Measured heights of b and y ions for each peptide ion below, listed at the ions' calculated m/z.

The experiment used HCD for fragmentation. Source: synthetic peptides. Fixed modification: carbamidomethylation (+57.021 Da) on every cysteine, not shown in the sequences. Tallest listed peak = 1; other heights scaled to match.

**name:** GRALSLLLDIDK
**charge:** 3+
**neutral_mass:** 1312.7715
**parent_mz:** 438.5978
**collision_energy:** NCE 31
m/z (Th)|INTENSITY|ion
598.367|1.00|b6
603.335|0.73|y5
490.251|0.53|y4
485.283|0.49|b5
262.140|0.40|y2
711.451|0.33|b7
375.224|0.28|y3
716.419|0.25|y6
147.113|0.15|y1
398.251|0.06|b4
829.503|0.03|y7
214.130|0.02|b2
243.145|0.02|b5²⁺
285.167|0.02|b3
299.687|0.01|b6²⁺

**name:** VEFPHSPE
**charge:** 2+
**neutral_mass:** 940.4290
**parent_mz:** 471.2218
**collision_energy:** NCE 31
m/z (Th)|INTENSITY|ion
245.113|1.00|y2
229.118|0.74|b2
469.204|0.68|y4
566.257|0.54|y5
713.325|0.35|y6
332.145|0.21|y3
842.368|0.18|y7

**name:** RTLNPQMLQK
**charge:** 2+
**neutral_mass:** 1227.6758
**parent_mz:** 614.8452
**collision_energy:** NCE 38
m/z (Th)|INTENSITY|ion
485.283|1.00|b4
710.394|0.82|b6
841.435|0.64|b7
147.113|0.23|y1
954.519|0.23|b8
291.672|0.19|b5²⁺
275.171|0.12|y2
355.701|0.11|b6²⁺
388.255|0.11|y3
371.240|0.10|b3
1082.578|0.09|b9
421.221|0.05|b7²⁺
519.296|0.05|y4
971.534|0.05|y8
744.407|0.04|y6
582.336|0.03|b5
477.763|0.02|b8²⁺

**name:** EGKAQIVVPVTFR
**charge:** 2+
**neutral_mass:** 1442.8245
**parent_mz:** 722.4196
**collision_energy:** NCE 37
m/z (Th)|INTENSITY|ion
817.493|1.00|y7
619.356|0.75|y5
930.577|0.68|y8
1058.636|0.60|y9
1129.673|0.57|y10
718.425|0.44|y6
386.203|0.29|b4
175.119|0.20|y1
315.166|0.09|b3
514.262|0.09|b5
322.187|0.06|y2
627.346|0.06|b6
423.235|0.04|y3
726.414|0.03|b7
629.388|0.02|y11²⁺
522.303|0.01|y4

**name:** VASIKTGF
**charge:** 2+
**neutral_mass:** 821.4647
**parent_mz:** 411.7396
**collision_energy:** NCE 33
m/z (Th)|INTENSITY|ion
452.250|1.00|y4
171.113|0.64|b2
652.366|0.45|y6
723.404|0.33|y7
166.086|0.25|y1
565.334|0.17|y5
324.155|0.10|y3
258.145|0.07|b3
223.108|0.05|y2
371.229|0.05|b4

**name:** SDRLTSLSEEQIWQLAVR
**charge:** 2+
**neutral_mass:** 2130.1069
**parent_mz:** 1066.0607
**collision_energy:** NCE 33
m/z (Th)|INTENSITY|ion
965.031|1.00|y16²⁺
175.119|0.50|y1
359.167|0.25|b3
1013.589|0.25|y8
1358.706|0.25|y11
1359.675|0.25|b12
772.446|0.12|y6
989.490|0.12|b9
1118.532|0.12|b10
1142.632|0.12|y9
1246.591|0.12|b11

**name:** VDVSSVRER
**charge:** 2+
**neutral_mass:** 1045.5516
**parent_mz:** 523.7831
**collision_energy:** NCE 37
m/z (Th)|INTENSITY|ion
416.735|1.00|y7²⁺
175.119|0.28|y1
215.103|0.18|b2
474.249|0.12|y8²⁺
733.395|0.11|y6
367.201|0.07|y6²⁺
646.363|0.04|y5
872.447|0.04|b8
304.162|0.03|y2
314.171|0.03|b3
323.685|0.03|y5²⁺
743.405|0.03|b7
832.464|0.03|y7
947.490|0.03|y8
280.169|0.02|y4²⁺
460.263|0.01|y3

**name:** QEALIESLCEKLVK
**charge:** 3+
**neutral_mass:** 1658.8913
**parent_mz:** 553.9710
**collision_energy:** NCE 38
m/z (Th)|INTENSITY|ion
776.433|1.00|y6
147.113|0.84|y1
976.550|0.77|y8
1105.592|0.53|y9
246.181|0.37|y2
616.403|0.37|y5
487.360|0.34|y4
889.518|0.33|y7
488.778|0.27|y8²⁺
329.146|0.24|b3
258.108|0.23|b2
359.265|0.23|y3
609.842|0.22|y10²⁺
553.300|0.19|y9²⁺
445.262|0.18|y7²⁺
388.720|0.16|y6²⁺
442.230|0.14|b4
1218.676|0.12|y10
555.314|0.03|b5

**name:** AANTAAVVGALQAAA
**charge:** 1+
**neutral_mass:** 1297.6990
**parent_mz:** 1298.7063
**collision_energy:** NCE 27
m/z (Th)|INTENSITY|ion
826.442|1.00|b10
599.315|0.80|b7
755.405|0.70|b9
698.383|0.64|b8
500.246|0.61|b6
1138.621|0.57|b13
939.526|0.38|b11
1067.584|0.32|b12
700.399|0.30|y8
429.209|0.26|b5
1209.659|0.19|b14
358.172|0.17|b4
473.272|0.09|y5
799.467|0.09|y9

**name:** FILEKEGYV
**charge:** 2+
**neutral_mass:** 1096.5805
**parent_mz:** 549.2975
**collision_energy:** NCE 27
m/z (Th)|INTENSITY|ion
837.435|1.00|y7
261.160|0.31|b2
724.351|0.20|y6
595.309|0.11|y5
118.086|0.07|y1
419.221|0.05|y7²⁺
950.519|0.05|y8
980.509|0.05|b8
374.244|0.03|b3
281.150|0.02|y2
475.763|0.02|y8²⁺
817.445|0.02|b7
467.214|0.01|y4
503.286|0.01|b4
760.424|0.01|b6